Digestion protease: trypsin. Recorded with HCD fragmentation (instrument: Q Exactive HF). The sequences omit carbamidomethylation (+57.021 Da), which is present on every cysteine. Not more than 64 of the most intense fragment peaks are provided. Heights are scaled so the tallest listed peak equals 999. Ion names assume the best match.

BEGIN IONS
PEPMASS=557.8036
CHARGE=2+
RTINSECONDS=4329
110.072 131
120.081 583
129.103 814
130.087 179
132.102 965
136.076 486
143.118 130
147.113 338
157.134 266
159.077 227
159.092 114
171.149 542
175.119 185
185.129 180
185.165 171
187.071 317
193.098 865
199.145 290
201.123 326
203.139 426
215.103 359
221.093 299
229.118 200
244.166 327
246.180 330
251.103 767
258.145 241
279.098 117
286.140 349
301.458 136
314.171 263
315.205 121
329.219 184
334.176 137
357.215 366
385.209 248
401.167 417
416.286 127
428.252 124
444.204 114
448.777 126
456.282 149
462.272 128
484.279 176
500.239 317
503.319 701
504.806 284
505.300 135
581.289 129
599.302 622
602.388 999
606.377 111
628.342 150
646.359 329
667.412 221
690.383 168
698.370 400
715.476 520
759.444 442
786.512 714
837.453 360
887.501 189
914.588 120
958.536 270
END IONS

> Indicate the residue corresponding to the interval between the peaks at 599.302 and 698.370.
With a residue mass of 99.068, valine (V) matches the gap of 99.068.

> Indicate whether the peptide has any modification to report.
No, there is none to report.

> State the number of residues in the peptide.
11 residues long.

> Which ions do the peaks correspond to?
132.10 -> y1; 203.14 -> y2; 199.15 -> b2; 314.17 -> b3; 484.28 -> b5; 599.30 -> b6; 698.37 -> b7; 185.13 -> y2-H2O; 581.29 -> b6-H2O; 171.15 -> a2; 456.28 -> a5

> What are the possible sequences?
VVDGLDVVDAI
P(correct): 99%

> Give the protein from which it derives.
Peptidyl-prolyl cis-trans isomerase (ppiab, Q6PC53), residues 132 to 142.

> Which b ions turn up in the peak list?
b2, b3, b5, b6 and b7.